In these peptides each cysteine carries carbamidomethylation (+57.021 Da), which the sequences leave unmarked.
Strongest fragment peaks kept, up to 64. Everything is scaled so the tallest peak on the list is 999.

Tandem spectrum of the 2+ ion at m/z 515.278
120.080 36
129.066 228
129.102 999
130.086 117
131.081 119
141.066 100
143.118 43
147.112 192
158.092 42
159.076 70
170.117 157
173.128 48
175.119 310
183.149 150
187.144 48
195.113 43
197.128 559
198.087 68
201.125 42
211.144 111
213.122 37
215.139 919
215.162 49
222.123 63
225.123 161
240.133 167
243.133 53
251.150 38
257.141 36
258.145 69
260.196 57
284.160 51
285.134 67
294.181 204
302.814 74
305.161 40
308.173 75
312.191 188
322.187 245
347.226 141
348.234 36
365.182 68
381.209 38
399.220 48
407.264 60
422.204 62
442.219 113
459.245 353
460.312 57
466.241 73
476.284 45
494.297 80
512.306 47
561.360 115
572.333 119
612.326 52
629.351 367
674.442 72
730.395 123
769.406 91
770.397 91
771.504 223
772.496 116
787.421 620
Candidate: EIGTGLHFR (very high, 99%)
Mods: none
Elemental formula: C46H72N14O13
Monoisotopic mass: 1028.5403 Da
Intensity explained: 46%
Cleavages seen: 7 of 8
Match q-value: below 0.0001
Source protein: UDP-4-amino-4-deoxy-L-arabinose--oxoglutarate aminotransferase (arnB, B4ETL5)
Residues the ladder does not order: E1-I2
Labelled peaks:
  215.14 a2
  787.42 y7
  629.35 y5
  459.25 y3
  175.12 y1
  322.19 y2
  225.12 b2-H2O
  730.40 y6
  572.33 y4
  131.08 int GT-CO
  442.22 y3-NH3
  141.07 int GT-H2O
  769.41 y7-H2O
  770.40 y7-NH3
  308.17 int GLH
  159.08 int GT
  285.13 int HF
  243.13 b2
  612.33 y5-NH3
  158.09 y1-NH3
  305.16 y2-NH3
  251.15 int LH
  257.14 int HF-CO
  120.08 imm. F
Probably co-isolated: KEPLTISLK/2 at m/z 514.82, with y1 147.11, b2 258.15, y2 260.20, y3 347.23, y4 460.31, y5 561.36, y6 674.44

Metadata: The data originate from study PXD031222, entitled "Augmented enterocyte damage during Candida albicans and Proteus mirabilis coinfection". The study's record names Candida albicans and Proteus mirabilis HI4320. The sample: strain: HI4320; medium: KBM cell culture medium; treatment: none (unconditioned medium); time: 5 h. The digestion used trypsin. Spectrometer: Q Exactive HF.